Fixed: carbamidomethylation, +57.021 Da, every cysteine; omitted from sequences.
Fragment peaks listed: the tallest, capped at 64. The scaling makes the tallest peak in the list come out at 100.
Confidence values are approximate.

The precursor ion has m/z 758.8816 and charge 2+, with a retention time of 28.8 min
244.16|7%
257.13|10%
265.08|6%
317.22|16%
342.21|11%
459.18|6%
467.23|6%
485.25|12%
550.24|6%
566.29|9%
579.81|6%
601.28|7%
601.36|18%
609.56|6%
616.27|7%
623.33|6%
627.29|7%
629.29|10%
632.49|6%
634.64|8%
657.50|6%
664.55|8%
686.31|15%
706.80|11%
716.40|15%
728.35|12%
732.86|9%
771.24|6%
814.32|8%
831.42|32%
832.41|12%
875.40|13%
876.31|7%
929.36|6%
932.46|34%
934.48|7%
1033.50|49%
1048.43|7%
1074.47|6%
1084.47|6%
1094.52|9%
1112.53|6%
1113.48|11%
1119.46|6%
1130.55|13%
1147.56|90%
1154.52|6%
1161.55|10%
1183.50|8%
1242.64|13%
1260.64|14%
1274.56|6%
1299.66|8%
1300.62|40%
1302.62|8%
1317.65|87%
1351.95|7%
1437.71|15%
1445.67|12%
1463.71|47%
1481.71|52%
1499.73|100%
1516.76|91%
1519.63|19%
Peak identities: 317.22 y3 +AVK; 601.36 y6 +NAV; 716.40 y7 +D; 831.42 y8 +D; 932.46 y9 +T; 1033.50 y10 +T; 1147.56 y11 +N; 1260.64 y12 +L; 1317.65 y13 +G; 257.13 b3 +AQG; 1130.55 y11-NH3; 1242.64 y12-H2O; 1299.66 y13-H2O; 1300.62 y13-NH3; 467.23 b5-NH3; 1084.47 b11-NH3; 1183.50 b12-NH3; 1516.76 parent
Peptide candidates: {"AQGLNTTDDNAVAVK": "99%"}
Mods: none | Elemental formula: C62H105N19O25 | Calculated mass: 1515.7529 Da | Error: -2.8 ppm | Cleavages seen: 9 of 14 | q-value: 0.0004 | Precursor neutral mass: 1515.749 Da

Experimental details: Peptides were produced with trypsin as the protease. Data were collected on timsTOF Pro.